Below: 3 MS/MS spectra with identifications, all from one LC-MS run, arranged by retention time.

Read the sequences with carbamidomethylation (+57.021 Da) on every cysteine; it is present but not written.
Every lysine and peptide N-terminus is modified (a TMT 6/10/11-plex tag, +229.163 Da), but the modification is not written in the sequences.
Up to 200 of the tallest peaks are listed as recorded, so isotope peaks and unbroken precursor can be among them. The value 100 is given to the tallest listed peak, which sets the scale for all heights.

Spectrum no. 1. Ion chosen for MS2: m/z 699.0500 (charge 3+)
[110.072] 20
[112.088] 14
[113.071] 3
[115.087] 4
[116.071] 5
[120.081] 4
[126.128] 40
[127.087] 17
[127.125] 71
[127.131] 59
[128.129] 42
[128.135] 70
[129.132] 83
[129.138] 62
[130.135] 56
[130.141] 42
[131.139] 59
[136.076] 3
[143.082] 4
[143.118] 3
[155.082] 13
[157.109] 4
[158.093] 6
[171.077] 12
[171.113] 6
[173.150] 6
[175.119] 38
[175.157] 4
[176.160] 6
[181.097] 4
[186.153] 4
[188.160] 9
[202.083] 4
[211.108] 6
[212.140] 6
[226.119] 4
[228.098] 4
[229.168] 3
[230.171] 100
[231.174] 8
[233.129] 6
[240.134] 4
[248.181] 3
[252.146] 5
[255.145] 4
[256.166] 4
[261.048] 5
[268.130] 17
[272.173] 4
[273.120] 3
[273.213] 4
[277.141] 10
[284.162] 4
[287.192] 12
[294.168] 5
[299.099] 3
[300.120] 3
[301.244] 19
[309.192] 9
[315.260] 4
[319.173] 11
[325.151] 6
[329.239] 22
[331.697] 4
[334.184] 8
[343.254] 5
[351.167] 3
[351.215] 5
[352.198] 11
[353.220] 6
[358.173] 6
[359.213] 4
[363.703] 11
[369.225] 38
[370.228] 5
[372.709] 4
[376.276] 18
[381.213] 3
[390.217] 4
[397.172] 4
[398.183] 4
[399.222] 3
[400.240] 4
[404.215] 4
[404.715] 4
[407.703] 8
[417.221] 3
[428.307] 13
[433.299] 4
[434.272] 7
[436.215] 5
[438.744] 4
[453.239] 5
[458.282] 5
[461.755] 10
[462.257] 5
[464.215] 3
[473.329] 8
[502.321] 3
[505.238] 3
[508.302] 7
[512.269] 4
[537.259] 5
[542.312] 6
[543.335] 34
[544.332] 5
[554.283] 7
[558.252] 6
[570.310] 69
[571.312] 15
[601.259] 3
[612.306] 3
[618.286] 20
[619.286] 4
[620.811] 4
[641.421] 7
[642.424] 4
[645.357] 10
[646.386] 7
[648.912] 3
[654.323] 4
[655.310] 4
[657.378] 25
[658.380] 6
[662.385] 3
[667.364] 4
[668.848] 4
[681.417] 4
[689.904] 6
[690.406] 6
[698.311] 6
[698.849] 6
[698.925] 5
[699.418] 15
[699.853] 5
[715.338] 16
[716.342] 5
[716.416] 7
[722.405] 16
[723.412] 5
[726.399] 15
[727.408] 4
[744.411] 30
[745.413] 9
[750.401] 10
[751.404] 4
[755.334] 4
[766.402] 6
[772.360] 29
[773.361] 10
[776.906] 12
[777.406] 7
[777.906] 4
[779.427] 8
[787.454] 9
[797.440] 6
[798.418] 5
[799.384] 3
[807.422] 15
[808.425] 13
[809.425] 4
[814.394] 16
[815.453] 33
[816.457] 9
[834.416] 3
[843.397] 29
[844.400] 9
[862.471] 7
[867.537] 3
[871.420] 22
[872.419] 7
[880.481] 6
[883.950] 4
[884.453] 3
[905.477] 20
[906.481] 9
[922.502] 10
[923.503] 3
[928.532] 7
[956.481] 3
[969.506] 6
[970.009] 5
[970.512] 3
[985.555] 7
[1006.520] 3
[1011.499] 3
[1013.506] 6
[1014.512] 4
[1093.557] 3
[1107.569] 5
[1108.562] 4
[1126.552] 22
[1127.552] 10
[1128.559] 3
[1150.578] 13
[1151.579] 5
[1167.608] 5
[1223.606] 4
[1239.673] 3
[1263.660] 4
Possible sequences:
  VVDNSALGSTPYHRPPR (prob. 0.99)
Elemental formula: C89[13C]4H148N27[15N]O27
Monoisotopic mass: 2094.1173 Da
Error: +5.2 ppm
Matched intensity: 58%
Source protein: Large ribosomal subunit protein uL14m (Mrpl14, Q9D1I6)
Position in protein: 40-56
Protein's organism: Mus musculus
Fragment annotation: 110.072 (Imm-H); 112.088 (Imm-R-NH3); 126.128 (tag reporter); 127.125 (tag reporter); 127.131 (tag reporter); 128.129 (tag reporter); 128.135 (tag reporter); 129.132 (tag reporter); 129.138 (tag reporter); 130.135 (tag reporter); 130.141 (tag reporter); 131.139 (tag reporter); 136.076 (Imm-Y); 157.109 (y(1)-H2O+); 158.093 (y(1)-NH3+); 175.119 (y(1)+); 230.171 (whole tag); 231.174 (whole tag 13C); 255.145 (y(2)-NH3+); 272.173 (y(2)+); 273.120 (int. NSA); 301.244 (a(1)+); 329.239 (b(1)+); 331.697 (y(5)++); 351.215 (y(3)-H2O+); 352.198 (y(3)-NH3+); 369.225 (y(3)+); 370.228 (y(3)+ 13C); 398.183 (int. PYH); 404.715 (y(6)-NH3++); 428.307 (b(2)+); 453.239 (y(7)-NH3++); 461.755 (y(7)++); 462.257 (y(7)++ 13C); 508.302 (y(4)-NH3+); 543.335 (b(3)+); 554.283 (int. PYHR); 645.357 (y(5)-NH3+); 657.378 (b(4)+); 658.380 (b(4)+ 13C); 662.385 (y(5)+); 667.364 (y(12)-H2O++); 716.416 (a(5)+); 726.399 (b(5)-H2O+); 727.408 (b(5)-H2O+ 13C); 744.411 (b(5)+); 745.413 (b(5)+ 13C); 776.906 (y(14)++); 777.406 (y(14)++ 13C); 777.906 (y(14)++ 13C2); 787.454 (a(6)+); 797.440 (b(6)-H2O+); 798.418 (b(6)-NH3+); 815.453 (b(6)+); 816.457 (b(6)+ 13C); 834.416 (y(15)++); 883.950 (y(16)++); 884.453 (y(16)++ 13C); 905.477 (y(7)-NH3+); 906.481 (y(7)-NH3+ 13C); 922.502 (y(7)+); 923.503 (y(7)+ 13C); 928.532 (b(7)+); 985.555 (b(8)+); 1006.520 (y(8)-NH3+); 1093.557 (y(9)-NH3+); 1150.578 (y(10)-NH3+); 1151.579 (y(10)-NH3+ 13C); 1167.608 (y(10)+); 1263.660 (y(11)-NH3+)

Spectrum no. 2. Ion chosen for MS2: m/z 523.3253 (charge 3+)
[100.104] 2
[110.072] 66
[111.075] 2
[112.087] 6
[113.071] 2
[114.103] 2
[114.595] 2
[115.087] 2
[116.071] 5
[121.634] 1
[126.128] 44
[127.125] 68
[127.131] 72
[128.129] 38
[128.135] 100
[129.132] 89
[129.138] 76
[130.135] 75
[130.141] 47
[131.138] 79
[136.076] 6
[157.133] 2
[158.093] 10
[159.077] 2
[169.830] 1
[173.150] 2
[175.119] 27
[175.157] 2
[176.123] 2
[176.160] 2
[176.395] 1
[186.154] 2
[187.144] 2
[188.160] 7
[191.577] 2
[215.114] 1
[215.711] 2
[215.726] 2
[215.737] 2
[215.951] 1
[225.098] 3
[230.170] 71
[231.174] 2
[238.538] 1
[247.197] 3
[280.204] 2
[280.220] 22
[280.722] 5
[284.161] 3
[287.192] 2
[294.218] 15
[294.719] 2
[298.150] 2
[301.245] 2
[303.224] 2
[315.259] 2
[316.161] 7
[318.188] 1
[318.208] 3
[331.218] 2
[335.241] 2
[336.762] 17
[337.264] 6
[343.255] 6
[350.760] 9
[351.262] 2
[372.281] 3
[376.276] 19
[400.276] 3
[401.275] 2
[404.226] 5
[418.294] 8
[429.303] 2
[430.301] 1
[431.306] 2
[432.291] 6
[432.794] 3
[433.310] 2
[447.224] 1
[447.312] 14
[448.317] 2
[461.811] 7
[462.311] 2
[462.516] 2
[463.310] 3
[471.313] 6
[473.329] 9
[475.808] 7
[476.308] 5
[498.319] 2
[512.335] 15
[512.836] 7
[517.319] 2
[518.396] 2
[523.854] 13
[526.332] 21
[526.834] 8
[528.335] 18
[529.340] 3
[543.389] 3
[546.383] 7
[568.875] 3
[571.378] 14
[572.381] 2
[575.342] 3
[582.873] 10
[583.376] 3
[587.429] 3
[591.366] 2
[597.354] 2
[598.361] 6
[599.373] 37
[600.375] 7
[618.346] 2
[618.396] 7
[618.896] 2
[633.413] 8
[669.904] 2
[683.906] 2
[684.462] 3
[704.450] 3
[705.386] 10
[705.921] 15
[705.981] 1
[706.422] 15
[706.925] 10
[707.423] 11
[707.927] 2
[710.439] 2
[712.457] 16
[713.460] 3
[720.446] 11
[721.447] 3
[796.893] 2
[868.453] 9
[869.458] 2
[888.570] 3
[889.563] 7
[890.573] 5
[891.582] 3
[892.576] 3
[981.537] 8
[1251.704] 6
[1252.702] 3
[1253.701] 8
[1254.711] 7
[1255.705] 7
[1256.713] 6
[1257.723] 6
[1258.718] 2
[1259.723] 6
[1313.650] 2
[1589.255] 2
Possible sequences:
  KIYSTLAGTR (prob. 0.99)
Elemental formula: C65[13C]8H124N16[15N]2O19
Monoisotopic mass: 1566.9499 Da
Error: +2.6 ppm
Matched intensity: 60%
Source protein: Electrogenic aspartate/glutamate antiporter SLC25A12, mitochondrial (Slc25a12, Q8BH59)
Position in protein: 234-243
Protein's organism: Mus musculus
Fragment annotation: 112.087 (Imm-R-NH3); 126.128 (tag reporter); 127.125 (tag reporter); 127.131 (tag reporter); 128.129 (tag reporter); 128.135 (tag reporter); 129.132 (tag reporter); 129.138 (tag reporter); 130.135 (tag reporter); 130.141 (tag reporter); 131.138 (tag reporter); 136.076 (Imm-Y); 158.093 (y(1)-NH3+); 175.119 (y(1)+); 176.123 (y(1)+ 13C); 230.170 (whole tag); 231.174 (whole tag 13C); 294.218 (b(1)++); 294.719 (b(1)++ 13C); 316.161 (y(3)-NH3+); 350.760 (b(2)++); 351.262 (b(2)++ 13C); 404.226 (y(4)+); 432.291 (b(3)++); 432.794 (b(3)++ 13C); 475.808 (b(4)++); 476.308 (b(4)++ 13C); 526.332 (b(5)++); 526.834 (b(5)++ 13C); 582.873 (b(6)++); 583.376 (b(6)++ 13C); 587.429 (b(1)+); 618.396 (b(7)++); 618.896 (b(7)++ 13C); 705.386 (y(7)+); 868.453 (y(8)+); 869.458 (y(8)+ 13C); 981.537 (y(9)+)

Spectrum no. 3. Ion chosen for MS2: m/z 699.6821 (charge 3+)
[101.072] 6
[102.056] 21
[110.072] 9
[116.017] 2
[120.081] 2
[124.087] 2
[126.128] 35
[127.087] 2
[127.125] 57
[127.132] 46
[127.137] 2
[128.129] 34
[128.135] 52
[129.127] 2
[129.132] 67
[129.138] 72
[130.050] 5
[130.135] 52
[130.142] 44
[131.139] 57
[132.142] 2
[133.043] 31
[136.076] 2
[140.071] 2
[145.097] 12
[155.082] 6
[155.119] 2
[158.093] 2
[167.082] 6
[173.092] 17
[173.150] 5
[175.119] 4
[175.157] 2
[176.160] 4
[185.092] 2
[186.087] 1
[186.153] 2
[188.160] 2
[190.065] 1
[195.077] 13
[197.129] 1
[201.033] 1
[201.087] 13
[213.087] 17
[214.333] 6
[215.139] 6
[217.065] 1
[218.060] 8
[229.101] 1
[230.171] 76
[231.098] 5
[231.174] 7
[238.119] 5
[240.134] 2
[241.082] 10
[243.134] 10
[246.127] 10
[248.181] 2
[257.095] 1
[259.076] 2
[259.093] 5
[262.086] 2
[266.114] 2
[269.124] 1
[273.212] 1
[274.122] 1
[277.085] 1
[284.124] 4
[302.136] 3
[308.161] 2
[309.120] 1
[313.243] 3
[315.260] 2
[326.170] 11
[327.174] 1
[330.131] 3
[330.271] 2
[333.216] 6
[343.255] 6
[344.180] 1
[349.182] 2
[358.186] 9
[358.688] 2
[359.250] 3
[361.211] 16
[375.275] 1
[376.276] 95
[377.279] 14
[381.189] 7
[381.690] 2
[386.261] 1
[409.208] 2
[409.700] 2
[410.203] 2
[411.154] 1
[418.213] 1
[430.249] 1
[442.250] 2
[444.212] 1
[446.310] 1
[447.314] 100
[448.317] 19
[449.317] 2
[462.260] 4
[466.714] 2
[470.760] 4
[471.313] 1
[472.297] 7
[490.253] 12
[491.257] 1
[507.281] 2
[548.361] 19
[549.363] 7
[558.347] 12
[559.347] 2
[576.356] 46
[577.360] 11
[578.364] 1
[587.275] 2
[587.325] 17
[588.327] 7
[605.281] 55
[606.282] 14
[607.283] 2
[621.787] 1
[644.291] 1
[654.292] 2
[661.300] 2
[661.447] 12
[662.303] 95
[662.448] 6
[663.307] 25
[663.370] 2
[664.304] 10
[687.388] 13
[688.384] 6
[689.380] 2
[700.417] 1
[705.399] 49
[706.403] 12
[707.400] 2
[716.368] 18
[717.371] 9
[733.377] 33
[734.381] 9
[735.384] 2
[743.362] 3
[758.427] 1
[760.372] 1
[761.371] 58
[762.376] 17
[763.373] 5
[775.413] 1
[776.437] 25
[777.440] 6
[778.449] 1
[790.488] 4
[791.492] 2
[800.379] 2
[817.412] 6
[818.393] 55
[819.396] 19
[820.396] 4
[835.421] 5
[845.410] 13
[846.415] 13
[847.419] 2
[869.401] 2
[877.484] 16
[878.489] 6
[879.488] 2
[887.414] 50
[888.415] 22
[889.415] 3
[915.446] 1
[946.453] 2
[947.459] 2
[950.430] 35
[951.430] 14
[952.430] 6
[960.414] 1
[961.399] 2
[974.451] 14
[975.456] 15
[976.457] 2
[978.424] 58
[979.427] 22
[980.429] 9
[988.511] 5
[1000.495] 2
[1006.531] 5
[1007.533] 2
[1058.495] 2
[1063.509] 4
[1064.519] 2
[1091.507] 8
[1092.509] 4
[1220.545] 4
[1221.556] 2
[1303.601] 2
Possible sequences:
  MEDGVGCLETAEEAK (prob. 0.99)
Elemental formula: C81[13C]8H147N19[15N]2O32S2
Monoisotopic mass: 2096.0172 Da
Error: +3.5 ppm
Matched intensity: 80%
Source protein: Myosin-9 (Myh9, Q8VDD5)
Position in protein: 1373-1387
Protein's organism: Mus musculus
Fragment annotation: 102.056 (Imm-E); 126.128 (tag reporter); 127.125 (tag reporter); 127.132 (tag reporter); 127.137 (tag reporter); 128.129 (tag reporter); 128.135 (tag reporter); 129.127 (tag reporter); 129.132 (tag reporter); 129.138 (tag reporter); 130.135 (tag reporter); 130.142 (tag reporter); 131.139 (tag reporter); 132.142 (tag reporter 13C); 133.043 (Imm-C(cam)); 145.097 (int. TA-CO); 155.082 (int. TA-H2O); 173.092 (int. TA); 190.065 (int. GC-CO); 201.087 (int. AE); 213.087 (int. ET-H2O); 215.139 (int. LE-CO); 218.060 (int. GC); 230.171 (whole tag); 231.098 (int. ET); 231.174 (whole tag 13C); 241.082 (int. EE-H2O); 243.134 (int. LE); 246.127 (int. CL-CO); 259.093 (int. EE); 274.122 (int. CL); 284.124 (int. ETA-H2O); 302.136 (int. ETA); 326.170 (int. LET-H2O); 327.174 (int. LET-H2O 13C); 330.131 (int. AEE); 333.216 (a(1)+); 344.180 (int. LET); 359.250 (y(1)-NH3+); 361.211 (b(1)+); 376.276 (y(1)+); 377.279 (y(1)+ 13C); 447.314 (y(2)+); 448.317 (y(2)+ 13C); 449.317 (y(2)+ 13C2); 462.260 (a(2)+); 490.253 (b(2)+); 491.257 (b(2)+ 13C); 558.347 (y(3)-H2O+); 559.347 (y(3)-H2O+ 13C); 576.356 (y(3)+); 577.360 (y(3)+ 13C); 578.364 (y(3)+ 13C2); 587.275 (b(3)-H2O+); 605.281 (b(3)+); 606.282 (b(3)+ 13C); 607.283 (b(3)+ 13C2); 644.291 (b(4)-H2O+); 662.303 (b(4)+); 663.307 (b(4)+ 13C); 687.388 (y(4)-H2O+); 705.399 (y(4)+); 706.403 (y(4)+ 13C); 707.400 (y(4)+ 13C2); 733.377 (a(5)+); 734.381 (a(5)+ 13C); 735.384 (a(5)+ 13C2); 743.362 (b(5)-H2O+); 758.427 (y(5)-H2O+); 761.371 (b(5)+); 762.376 (b(5)+ 13C); 763.373 (b(5)+ 13C2); 776.437 (y(5)+); 777.440 (y(5)+ 13C); 778.449 (y(5)+ 13C2); 800.379 (b(6)-H2O+); 818.393 (b(6)+); 819.396 (b(6)+ 13C); 820.396 (b(6)+ 13C2); 877.484 (y(6)+); 878.489 (y(6)+ 13C); 879.488 (y(6)+ 13C2); 950.430 (a(7)+); 951.430 (a(7)+ 13C); 952.430 (a(7)+ 13C2); 960.414 (b(7)-H2O+); 978.424 (b(7)+); 979.427 (b(7)+ 13C); 980.429 (b(7)+ 13C2); 988.511 (y(7)-H2O+); 1006.531 (y(7)+); 1007.533 (y(7)+ 13C); 1063.509 (a(8)+); 1064.519 (a(8)+ 13C); 1091.507 (b(8)+); 1092.509 (b(8)+ 13C); 1220.545 (b(9)+); 1221.556 (b(9)+ 13C)
Probable second peptide in the scan: LEDEEEM[+15.9949]NAELTAK, charge 3, m/z 699.36; its peaks: 472.297 (b(2)+); 548.361 (y(3)+); 587.325 (b(3)+); 661.447 (y(4)+); 716.368 (b(4)+); 790.488 (y(5)+); 845.410 (b(5)+); 974.451 (b(6)+)

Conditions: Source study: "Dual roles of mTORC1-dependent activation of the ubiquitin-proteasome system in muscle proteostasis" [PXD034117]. The biological material was derived from Mus musculus. The sample: material: skeletal muscle. Protein digestion was performed with trypsin. Source instrument: Q Exactive HF.